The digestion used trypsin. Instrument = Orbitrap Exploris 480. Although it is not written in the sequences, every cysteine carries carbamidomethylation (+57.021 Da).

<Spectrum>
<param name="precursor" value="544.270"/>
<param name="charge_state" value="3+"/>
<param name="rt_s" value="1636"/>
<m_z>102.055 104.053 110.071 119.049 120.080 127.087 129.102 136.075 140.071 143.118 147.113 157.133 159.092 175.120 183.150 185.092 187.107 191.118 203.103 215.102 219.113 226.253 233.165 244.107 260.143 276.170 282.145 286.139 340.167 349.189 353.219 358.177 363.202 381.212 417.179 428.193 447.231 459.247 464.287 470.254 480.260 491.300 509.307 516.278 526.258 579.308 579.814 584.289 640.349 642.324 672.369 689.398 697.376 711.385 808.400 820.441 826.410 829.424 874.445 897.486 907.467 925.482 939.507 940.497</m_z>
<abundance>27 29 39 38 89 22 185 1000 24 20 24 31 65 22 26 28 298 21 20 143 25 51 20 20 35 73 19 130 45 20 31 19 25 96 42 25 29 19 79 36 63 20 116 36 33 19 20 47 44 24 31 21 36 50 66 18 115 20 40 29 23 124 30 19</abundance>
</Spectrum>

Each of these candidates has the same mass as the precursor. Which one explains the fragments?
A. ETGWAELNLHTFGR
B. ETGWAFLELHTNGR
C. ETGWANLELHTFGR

Option B, ETGWAFLELHTNGR. Matched fragment ions of the b and y series: 3 for A, 9 for B and 3 for C.

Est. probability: 0.99
Assignments: y1 +R at 175.120; y4 +TNG at 447.231; y5 +H at 584.289; y6 +L at 697.376; y6++ at 349.189; y7 +E at 826.410; y8 +L at 939.507; y8++ at 470.254; y10++ +AF at 579.308; y7-H2O at 808.400; a1 at 102.055; a2 at 203.103; imm H at 110.071; imm F at 120.080; imm W at 159.092; y10++ 13C at 579.814